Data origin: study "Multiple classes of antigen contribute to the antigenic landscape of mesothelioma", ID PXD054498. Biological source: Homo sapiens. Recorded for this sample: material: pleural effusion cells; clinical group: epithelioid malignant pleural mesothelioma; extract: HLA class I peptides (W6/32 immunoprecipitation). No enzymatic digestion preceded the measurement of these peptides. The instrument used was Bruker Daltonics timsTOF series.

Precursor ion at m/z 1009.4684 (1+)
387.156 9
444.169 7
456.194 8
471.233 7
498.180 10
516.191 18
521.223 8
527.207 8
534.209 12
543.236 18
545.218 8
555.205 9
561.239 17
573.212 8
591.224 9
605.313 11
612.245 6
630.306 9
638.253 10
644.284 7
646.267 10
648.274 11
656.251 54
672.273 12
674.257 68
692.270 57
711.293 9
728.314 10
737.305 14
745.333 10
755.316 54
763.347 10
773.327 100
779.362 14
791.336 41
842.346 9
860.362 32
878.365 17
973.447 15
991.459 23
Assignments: 605.313 -> y6, 779.362 -> y8 +SS, 534.209 -> b5, 591.224 -> b6 +G, 692.270 -> b7 +T, 791.336 -> b8 +V, 878.365 -> b9 +S, 516.191 -> b5-H2O, 573.212 -> b6-H2O, 674.257 -> b7-H2O, 773.327 -> b8-H2O, 860.362 -> b9-H2O, 763.347 -> a8, 991.459 -> precursor-H2O
Candidates, best first: {"TESSEGTVSL": "99%"}
PTMs: none | Monoisotopic mass: 1008.4611 Da | Backbone bonds with an ion: 7 of 9 | Source protein: Telomeric repeat-binding factor 1 (TERF1, P54274) | Location: 305-314 | Measured neutral mass: 1008.461 Da | Order taken from the database: T1-E2